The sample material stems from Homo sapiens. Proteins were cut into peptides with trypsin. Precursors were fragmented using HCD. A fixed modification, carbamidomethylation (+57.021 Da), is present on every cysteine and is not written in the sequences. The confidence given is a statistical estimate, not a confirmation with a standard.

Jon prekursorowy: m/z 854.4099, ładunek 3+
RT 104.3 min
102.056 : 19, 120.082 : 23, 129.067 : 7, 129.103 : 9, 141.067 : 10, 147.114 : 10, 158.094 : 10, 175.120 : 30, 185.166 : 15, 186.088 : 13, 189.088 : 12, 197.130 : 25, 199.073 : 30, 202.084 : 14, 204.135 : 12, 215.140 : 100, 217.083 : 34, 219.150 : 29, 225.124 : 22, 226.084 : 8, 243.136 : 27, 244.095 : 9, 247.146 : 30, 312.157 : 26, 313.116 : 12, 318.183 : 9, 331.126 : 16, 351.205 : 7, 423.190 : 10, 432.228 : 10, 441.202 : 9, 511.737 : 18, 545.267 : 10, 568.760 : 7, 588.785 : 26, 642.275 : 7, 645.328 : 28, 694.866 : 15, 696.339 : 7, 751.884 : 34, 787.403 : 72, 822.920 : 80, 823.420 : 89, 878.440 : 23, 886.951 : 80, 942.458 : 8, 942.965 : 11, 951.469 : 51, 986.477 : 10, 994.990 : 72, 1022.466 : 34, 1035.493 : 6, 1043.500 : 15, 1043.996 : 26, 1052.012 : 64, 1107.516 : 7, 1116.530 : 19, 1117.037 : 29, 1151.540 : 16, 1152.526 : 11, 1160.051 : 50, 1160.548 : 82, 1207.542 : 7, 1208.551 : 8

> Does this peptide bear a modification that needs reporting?
Yes. To be listed: deamidation on Q7.

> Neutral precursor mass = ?
From (m/z − 1.00728) × 3 we get 2560.208 Da.

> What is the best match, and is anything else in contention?
ELSENSQ[Deamidated]QAANVLSGACGLQRGDR, 0.95

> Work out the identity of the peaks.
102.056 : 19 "a1", 120.082 : 23 "none", 129.067 : 7 "internal-GA", 129.103 : 9 "none", 141.067 : 10 "none", 147.114 : 10 "none", 158.094 : 10 "y1-NH3", 175.120 : 30 "y1", 185.166 : 15 "none", 186.088 : 13 "internal-AN", 189.088 : 12 "internal-SE-CO", 197.130 : 25 "none", 199.073 : 30 "internal-SE-H2O", 202.084 : 14 "internal-NS", 204.135 : 12 "none", 215.140 : 100 "a2", 217.083 : 34 "internal-SE", 219.150 : 29 "none", 225.124 : 22 "b2-H2O", 226.084 : 8 "internal-EN-H2O", 243.136 : 27 "b2", 244.095 : 9 "internal-EN", 247.146 : 30 "none", 312.157 : 26 "b3-H2O", 313.116 : 12 "internal-SEN-H2O", 318.183 : 9 "none", 331.126 : 16 "internal-SEN", 351.205 : 7 "none", 423.190 : 10 "none", 432.228 : 10 "none", 441.202 : 9 "b4-H2O", 511.737 : 18 "none", 545.267 : 10 "y10^2", 568.760 : 7 "none", 588.785 : 26 "y11^2", 642.275 : 7 "b6-H2O", 645.328 : 28 "y12^2", 694.866 : 15 "y13^2", 696.339 : 7 "none", 751.884 : 34 "y14^2", 787.403 : 72 "y15^2", 822.920 : 80 "y16^2", 823.420 : 89 "y16^2 M+1", 878.440 : 23 "y17-NH3^2", 886.951 : 80 "y17^2", 942.458 : 8 "none", 942.965 : 11 "y18-NH3^2", 951.469 : 51 "y18^2", 986.477 : 10 "y19-NH3^2", 994.990 : 72 "y19^2", 1022.466 : 34 "none", 1035.493 : 6 "none", 1043.500 : 15 "y20-NH3^2", 1043.996 : 26 "y20-NH3^2 M+1", 1052.012 : 64 "y20^2", 1107.516 : 7 "none", 1116.530 : 19 "y21^2", 1117.037 : 29 "y21^2 M+1", 1151.540 : 16 "y22-NH3^2", 1152.526 : 11 "none", 1160.051 : 50 "y22^2", 1160.548 : 82 "y22^2 M+1", 1207.542 : 7 "none", 1208.551 : 8 "none"

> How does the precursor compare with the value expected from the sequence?
m/z (calc) = 854.4051; error = +5.6 ppm.

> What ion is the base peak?
The identity of the m/z 215.140 peak is a2: the first 2 residues (EL), charge 1+, minus CO.

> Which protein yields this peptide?
Acyl-coenzyme A synthetase ACSM2A, mitochondrial (ACSM2A, Q08AH3), residues 85 to 108.